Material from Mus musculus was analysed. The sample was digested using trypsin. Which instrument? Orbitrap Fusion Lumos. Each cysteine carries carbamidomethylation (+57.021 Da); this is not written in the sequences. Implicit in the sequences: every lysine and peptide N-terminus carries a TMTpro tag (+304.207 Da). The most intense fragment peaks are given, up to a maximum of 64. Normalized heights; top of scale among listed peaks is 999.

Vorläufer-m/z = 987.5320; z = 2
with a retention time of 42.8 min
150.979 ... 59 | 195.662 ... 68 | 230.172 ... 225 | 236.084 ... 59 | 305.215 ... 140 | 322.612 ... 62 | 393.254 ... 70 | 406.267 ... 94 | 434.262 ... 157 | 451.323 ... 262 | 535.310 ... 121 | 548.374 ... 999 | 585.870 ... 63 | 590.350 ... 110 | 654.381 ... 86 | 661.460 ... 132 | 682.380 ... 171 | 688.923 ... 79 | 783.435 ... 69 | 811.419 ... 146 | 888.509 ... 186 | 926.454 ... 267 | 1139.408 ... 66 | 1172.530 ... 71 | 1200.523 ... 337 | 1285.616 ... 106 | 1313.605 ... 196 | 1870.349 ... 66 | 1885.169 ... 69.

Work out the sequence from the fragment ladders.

The precursor is at m/z 987.5320, its charge is 2+, and its neutral mass is 1973.049 Da.

The y series goes from the C-terminus, and its starting value is water plus a proton (19.018):
y1 451.323: +432.305 = K(+304.21)
y2 548.374: +97.051 = P
y3 661.460: +113.086 = L/I
Step from the final y ion to the whole peptide (MH+): 1312.60 = an open gap

With a proton (1.007) as the starting point, the b ladder from the N-terminus reads:
b1 434.262: +433.255 = E with the terminal +304.21
b2 535.310: +101.048 = T
b3 682.380: +147.070 = F
b4 811.419: +129.039 = E
b5 926.454: +115.035 = D
b7 1200.523: +274.069 = a gap, perhaps C(+57.02) + N
b8 1313.605: +113.082 = L/I
From: last b ion; to: whole peptide (MH+ - H2O); difference: 642.44 = an open gap

So far the sequence reads ETFED<gap 274.069>LLPK, with masses in place of the unread parts. Mass does not tell L from I, so L stands for either.

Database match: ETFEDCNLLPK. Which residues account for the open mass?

- C(+57.02)N: calculated 274.074, observed 274.069
Total: 1973.043 Da calculated, 1973.049 Da from the precursor.

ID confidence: 0.99
Peak assignments: 305.215 = tag ion; 406.267 = a1; 434.262 = b1; 451.323 = y1; 535.310 = b2; 548.374 = y2; 654.381 = a3; 661.460 = y3; 682.380 = b3; 811.419 = b4; 926.454 = b5; 1172.530 = a7; 1200.523 = b7; 1285.616 = a8; 1313.605 = b8